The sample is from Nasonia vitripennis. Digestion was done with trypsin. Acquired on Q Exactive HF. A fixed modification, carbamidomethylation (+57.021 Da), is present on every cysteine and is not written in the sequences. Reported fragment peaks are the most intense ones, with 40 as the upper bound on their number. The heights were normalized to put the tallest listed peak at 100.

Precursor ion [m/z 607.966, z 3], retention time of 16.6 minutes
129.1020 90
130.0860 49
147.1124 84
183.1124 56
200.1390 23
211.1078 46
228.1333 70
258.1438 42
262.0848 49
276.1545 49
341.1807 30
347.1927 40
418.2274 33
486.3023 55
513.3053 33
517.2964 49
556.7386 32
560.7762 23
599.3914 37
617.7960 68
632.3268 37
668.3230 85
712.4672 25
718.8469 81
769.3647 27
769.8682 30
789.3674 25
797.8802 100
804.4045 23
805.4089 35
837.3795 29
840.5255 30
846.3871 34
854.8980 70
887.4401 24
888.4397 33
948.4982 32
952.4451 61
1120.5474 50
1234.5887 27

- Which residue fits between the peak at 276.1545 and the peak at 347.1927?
  The distance between the peaks is 71.0382, which fits the residue mass of alanine (A), 71.0371.

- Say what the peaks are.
  y1 +K (147.1124) | y2 +E (276.1545) | y3 +A (347.1927) | y4 +A (418.2274) | y5 +V (517.2964) | y6 +D (632.3268) | y9 +STK (948.4982) | y11 +GD (1120.5474) | y11(2+) (560.7762) | y12 +N (1234.5887) | y12(2+) (617.7960) | y13(2+) +T (668.3230) | y14(2+) +T (718.8469) | y15(2+) +T (769.3647) | y16(2+) +G (797.8802) | y17(2+) +N (854.8980) | b2 +LN (228.1333) | y1-H2O (129.1020) | y1-NH3 (130.0860) | y2-H2O (258.1438) | y16-NH3(2+) (789.3674) | y17-NH3(2+) (846.3871) | b2-NH3 (211.1078) | a2 (200.1390) | y15(2+) 13C (769.8682)

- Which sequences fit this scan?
  LNGTTTNGDSTKDVAAEK
Conf.: 99%

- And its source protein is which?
  Enolase-phosphatase E1 (A0A7M7Q3N3), residues 574 to 591.

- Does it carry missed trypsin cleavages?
  1, after K12.

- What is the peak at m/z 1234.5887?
  m/z 1234.5887 is y12: the last 12 residues (NGDSTKDVAAEK), charge 1+.